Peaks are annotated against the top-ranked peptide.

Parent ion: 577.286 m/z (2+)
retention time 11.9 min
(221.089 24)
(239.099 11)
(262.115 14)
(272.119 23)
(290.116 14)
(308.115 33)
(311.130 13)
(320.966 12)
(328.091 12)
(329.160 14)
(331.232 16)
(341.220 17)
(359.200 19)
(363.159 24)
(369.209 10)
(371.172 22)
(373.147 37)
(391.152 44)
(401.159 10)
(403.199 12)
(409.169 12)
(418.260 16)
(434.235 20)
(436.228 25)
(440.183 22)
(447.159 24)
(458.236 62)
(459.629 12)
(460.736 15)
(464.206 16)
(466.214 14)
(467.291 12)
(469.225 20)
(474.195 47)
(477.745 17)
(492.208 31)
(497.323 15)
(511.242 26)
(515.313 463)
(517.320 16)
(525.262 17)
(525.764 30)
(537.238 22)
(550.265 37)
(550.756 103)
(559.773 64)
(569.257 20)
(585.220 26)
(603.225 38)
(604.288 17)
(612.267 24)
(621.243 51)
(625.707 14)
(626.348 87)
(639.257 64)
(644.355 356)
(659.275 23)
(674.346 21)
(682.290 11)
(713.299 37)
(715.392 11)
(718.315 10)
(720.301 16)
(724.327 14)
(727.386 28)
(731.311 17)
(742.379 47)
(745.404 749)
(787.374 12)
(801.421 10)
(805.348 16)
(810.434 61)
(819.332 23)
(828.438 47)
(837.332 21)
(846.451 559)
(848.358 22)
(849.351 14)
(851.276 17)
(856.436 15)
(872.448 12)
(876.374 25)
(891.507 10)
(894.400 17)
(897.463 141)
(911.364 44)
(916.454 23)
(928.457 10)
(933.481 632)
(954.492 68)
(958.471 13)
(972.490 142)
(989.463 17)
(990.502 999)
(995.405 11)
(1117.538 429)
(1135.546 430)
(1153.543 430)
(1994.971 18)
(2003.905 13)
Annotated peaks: 221.09 b2, 331.23 y3, 369.21 int. PSAL, 409.17 b4, 418.26 y4, 458.24 y9-H2O++, 492.21 b5-H2O, 515.31 y5, 621.24 b6-H2O, 626.35 y6-H2O, 639.26 b6, 644.36 y6, 727.39 y7-H2O, 745.40 y7, 828.44 y8-H2O, 846.45 y8, 876.37 b9-H2O, 916.45 y9-NH3, 933.48 y9, 972.49 y10-H2O, 990.50 y10
Possible sequences:
* YGSTTEPSALK	0.99
PTMs: none
Chemical formula: C50H80N12O19
Calculated monoisotopic mass: 1152.5663 Da
Intensity explained: 58%
Bond coverage: 8 of 10
Precursor neutral mass: 1152.557 Da
Specificity: one end was not made by the enzyme
Order not fixed by the main ion series: A9-K11

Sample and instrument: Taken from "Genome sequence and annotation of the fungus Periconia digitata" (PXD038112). Source organism: Periconia digitata. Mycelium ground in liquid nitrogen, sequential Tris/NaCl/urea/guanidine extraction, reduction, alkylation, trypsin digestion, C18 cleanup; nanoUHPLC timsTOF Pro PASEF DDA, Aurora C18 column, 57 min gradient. Conditions of this sample: strain: Y3 (CNCM I-4278); material: mycelium. enzyme=trypsin. Acquired on timsTOF Pro.